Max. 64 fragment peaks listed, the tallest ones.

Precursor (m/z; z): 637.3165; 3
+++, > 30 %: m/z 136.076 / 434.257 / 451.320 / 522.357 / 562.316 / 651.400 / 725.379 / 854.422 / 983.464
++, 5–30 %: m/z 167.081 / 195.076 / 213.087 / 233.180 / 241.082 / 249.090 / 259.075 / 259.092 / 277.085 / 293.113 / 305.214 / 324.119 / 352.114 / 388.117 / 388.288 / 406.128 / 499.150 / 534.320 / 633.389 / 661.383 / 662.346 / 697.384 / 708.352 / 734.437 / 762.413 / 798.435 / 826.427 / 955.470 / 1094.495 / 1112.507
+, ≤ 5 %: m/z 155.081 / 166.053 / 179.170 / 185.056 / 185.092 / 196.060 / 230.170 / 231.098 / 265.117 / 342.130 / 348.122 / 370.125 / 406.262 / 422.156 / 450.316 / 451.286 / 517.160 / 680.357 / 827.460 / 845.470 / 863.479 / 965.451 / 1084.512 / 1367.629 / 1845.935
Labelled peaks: y1 +K[TMTpro] at 451.320; y2 +A at 522.357; y3 +E at 651.400; y4 +M[Oxidation] at 798.435; b1 +[TMTpro]-E at 434.257; b2 +Q at 562.316; b3 +Y at 725.379; b4 +E at 854.422; b5 +E at 983.464; b6 +E at 1112.507; y3-H2O at 633.389; y4-CH4SO at 734.437; y5-CH4SO at 863.479; b3-NH3 at 708.352; b5-H2O at 965.451; b6-H2O at 1094.495; a1 at 406.262; a2 at 534.320; a3 at 697.384; a4 at 826.427; a6 at 1084.512; parent++ at 955.470; internal-EE-CO at 231.098; internal-EE-H2O at 241.082; internal-EM[Oxidation]-CO at 249.090; internal-EM[Oxidation]-H2O at 259.075; internal-EE at 259.092; internal-YE-CO at 265.117; internal-EM[Oxidation] at 277.085; internal-YE at 293.113; internal-M[Oxidation]EA at 348.122; internal-EEM[Oxidation]-H2O at 388.117; internal-EEM[Oxidation] at 406.128; internal-YEE at 422.156; immonium Y at 136.076; cleaved tag at 305.214
Possible identities: {"[TMTpro]-EQYEEEM[Oxidation]EAK[TMTpro]": "99%"}
Modified residues: a TMTpro tag on the N-terminus, oxidation on M7 and a TMTpro tag on K10; Calculated mass: 1908.9272 Da; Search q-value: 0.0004; From protein: Myosin-6 (LOC103065347, A0A9F5JBQ6); Location: 1319-1328; Precursor neutral mass: 1908.928 Da; Order not fixed by the main ion series: none

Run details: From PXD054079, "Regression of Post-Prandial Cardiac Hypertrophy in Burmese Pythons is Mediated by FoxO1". The sample analysed here came from Python bivittatus. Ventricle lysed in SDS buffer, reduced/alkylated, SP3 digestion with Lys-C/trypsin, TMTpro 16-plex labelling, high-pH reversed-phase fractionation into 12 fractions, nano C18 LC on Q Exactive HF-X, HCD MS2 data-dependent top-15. Sample conditions: material: heart ventricle tissue; mixed: pooled feeding timepoints (TMT multiplex). Protease for the digest: trypsin. Spectra from Q Exactive HF-X. These are deconvoluted peaks, so an ion of higher charge, the precursor included, can appear at its 1+ m/z.